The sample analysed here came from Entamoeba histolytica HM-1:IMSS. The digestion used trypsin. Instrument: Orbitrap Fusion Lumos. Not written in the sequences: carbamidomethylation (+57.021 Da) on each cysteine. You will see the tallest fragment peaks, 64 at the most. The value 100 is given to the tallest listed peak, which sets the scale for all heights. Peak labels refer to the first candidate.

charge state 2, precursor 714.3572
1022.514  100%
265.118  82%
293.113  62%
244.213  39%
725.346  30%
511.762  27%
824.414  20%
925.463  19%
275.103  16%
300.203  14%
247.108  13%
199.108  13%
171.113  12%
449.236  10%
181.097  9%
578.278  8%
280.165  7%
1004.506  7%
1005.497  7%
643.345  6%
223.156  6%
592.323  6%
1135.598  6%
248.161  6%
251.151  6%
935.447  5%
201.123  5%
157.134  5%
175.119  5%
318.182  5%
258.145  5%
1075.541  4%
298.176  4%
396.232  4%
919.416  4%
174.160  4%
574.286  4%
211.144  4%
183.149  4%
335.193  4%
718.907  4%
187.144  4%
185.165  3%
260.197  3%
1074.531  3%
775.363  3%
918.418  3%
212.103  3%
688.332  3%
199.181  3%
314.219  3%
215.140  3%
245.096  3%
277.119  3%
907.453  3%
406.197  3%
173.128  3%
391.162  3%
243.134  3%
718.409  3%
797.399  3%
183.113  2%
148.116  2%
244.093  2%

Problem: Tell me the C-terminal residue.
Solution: It is lysine (K).

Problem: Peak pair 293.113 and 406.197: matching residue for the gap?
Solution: Peak-to-peak difference 113.084; matches leucine or isoleucine (L/I), residue mass 113.084.

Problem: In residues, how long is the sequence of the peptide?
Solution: It contains 12 residues.

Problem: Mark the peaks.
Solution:
1022.514	y9
265.118	a2
293.113	b2
725.346	y6
511.762	y9 2+
824.414	y7
925.463	y8
275.103	b2-H2O
199.108	PT internal
171.113	PT-CO internal
449.236	y4
181.097	PT-H2O internal
578.278	y5
280.165	PTV-H2O internal
1004.506	y9-H2O
1005.497	y9-NH3
1135.598	y10
248.161	y2
201.123	TV internal
298.176	PTV internal
574.286	PTVFE internal
211.144	IP internal
183.149	IP-CO internal
335.193	y3
688.332	PTVFEN internal
277.119	FE internal
907.453	y8-H2O
406.197	b3
173.128	TV-CO internal
391.162	FEN internal
183.113	TV-H2O internal
244.093	EN internal

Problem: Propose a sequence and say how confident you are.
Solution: EYIPTVFENSTK (99%)

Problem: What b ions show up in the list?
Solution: b2 and b3.

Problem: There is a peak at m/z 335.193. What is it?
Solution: mz=335.193; ion=y3; description=the last 3 residues (STK), charge 1+

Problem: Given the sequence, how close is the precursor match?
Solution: The computed m/z is 714.3563; the error is therefore +1.3 ppm.

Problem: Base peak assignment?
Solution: The peak at m/z 1022.514 is y9: the last 9 residues (PTVFENSTK), charge 1+.